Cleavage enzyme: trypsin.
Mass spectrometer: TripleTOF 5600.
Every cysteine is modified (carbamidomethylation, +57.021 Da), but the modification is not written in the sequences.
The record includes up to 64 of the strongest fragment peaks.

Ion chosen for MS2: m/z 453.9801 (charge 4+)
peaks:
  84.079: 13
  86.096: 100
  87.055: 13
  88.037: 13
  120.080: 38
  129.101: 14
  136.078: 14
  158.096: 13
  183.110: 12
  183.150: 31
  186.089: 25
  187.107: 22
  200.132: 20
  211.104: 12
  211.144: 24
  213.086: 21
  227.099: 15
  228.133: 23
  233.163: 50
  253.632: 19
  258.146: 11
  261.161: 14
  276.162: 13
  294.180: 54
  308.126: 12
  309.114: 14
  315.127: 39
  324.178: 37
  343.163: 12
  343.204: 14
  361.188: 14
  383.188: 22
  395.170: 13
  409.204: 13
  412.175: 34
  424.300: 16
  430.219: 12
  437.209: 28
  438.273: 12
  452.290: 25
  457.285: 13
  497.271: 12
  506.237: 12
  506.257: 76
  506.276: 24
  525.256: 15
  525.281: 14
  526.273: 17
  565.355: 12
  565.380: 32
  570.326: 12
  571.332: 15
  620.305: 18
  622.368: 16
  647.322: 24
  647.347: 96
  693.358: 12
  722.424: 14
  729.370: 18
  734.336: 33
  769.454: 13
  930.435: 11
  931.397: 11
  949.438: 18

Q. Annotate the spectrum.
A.
86.096  imm(L/I)
506.257  y4
294.180  y2
315.127  b3
120.080  imm(F)
412.175  b4
734.336  y6
186.089  b2
253.632  y4++
620.305  y5
525.256  b5
129.101  y1-H2O
87.055  a1
409.204  y3
84.079  imm(K-NH3)
88.037  imm(D)
497.271  a5
930.435  y8-H2O
931.397  y8-NH3

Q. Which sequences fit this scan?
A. NAEPLINLDVNNPDFK
P(correct): 99%
Also possible: none close

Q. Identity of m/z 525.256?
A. That's b5 at m/z 525.256, in other words the first 5 residues (NAEPL), charge 1+.

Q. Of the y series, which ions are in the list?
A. y2, y3, y4, y5 and y6.